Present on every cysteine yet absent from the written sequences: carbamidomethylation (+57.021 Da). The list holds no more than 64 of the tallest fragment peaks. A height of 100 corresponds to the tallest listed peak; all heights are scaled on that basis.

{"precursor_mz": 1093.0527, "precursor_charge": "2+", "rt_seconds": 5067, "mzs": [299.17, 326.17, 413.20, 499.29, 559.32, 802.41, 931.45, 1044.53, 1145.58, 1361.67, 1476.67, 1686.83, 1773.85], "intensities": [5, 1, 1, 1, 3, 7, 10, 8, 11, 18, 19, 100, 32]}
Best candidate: VAQLSPLDSETLENEANNIK (secure)
PTMs: none
Elemental formula: C92H153N25O36
Theoretical neutral mass: 2184.0910 Da
Precursor mass error: -0.1 ppm
Bonds covered: 10 of 19
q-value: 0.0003
Species: Homo sapiens
Neutral mass: 2184.091 Da
Termini: one end was not made by the enzyme
Order taken from the database: V1-Q3, P6-L7, S9-E10, N14-E15, A16-K20
Annotation:
1686.83 y15
1773.85 y16
1476.67 y13
1361.67 y12
1145.58 y10
931.45 y8
1044.53 y9
802.41 y7
299.17 b3
559.32 y5
499.29 b5
413.20 SPLD internal
326.17 PLD internal

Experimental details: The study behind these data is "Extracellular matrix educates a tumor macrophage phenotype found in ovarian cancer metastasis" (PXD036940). The sample was sourced from Homo sapiens. Recorded for this sample: clinical group: ovarian cancer metastasis; extract: ECM enrichment, urea solubilization, trypsin digest. Digestion was done with trypsin. Data acquired on Q Exactive.